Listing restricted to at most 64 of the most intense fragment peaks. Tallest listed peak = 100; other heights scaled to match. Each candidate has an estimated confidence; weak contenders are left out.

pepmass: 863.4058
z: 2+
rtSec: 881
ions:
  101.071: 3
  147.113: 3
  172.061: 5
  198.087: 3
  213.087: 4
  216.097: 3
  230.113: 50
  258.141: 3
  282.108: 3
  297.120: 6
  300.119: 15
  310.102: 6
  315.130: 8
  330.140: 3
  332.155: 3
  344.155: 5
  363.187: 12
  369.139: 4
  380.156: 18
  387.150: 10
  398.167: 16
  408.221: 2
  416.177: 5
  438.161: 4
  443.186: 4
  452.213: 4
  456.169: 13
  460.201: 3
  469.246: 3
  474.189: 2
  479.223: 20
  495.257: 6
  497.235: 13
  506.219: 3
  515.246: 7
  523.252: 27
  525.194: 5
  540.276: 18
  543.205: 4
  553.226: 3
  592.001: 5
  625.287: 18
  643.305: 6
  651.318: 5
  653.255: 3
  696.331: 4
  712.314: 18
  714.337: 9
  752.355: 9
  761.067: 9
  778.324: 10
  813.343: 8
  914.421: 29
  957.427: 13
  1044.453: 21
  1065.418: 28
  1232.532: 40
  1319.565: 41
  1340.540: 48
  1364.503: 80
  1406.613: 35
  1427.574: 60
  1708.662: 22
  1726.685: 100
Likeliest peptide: EGQTVQADQPLTNNPN
Probability: 99%
Elemental formula: C70H112N22O29; Share of listed intensity explained: 17%; Bonds covered: 8 of 15; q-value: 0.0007; Protein's organism: Chlamydomonas reinhardtii; Observed mass: 1724.797 Da; Order taken from the database: E1-Q3, D8-Q9, P10-N13, P15-N16
Peaks accounted for:
101.071 → immonium Q
213.087 → y2-NH3+
230.113 → y2+
297.120 → b3-H2O+
315.130 → b3+
344.155 → y3+
398.167 → b4-H2O+
416.177 → b4+
497.235 → b5-H2O+
515.246 → b5+
643.305 → b6+
696.331 → b7-H2O+
714.337 → b7+
752.355 → y7-NH3+
957.427 → b9+

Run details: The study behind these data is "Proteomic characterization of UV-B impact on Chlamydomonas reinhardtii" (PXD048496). The sample was sourced from Chlamydomonas reinhardtii. The digestion used trypsin. For these measurements the instrument was Q Exactive HF.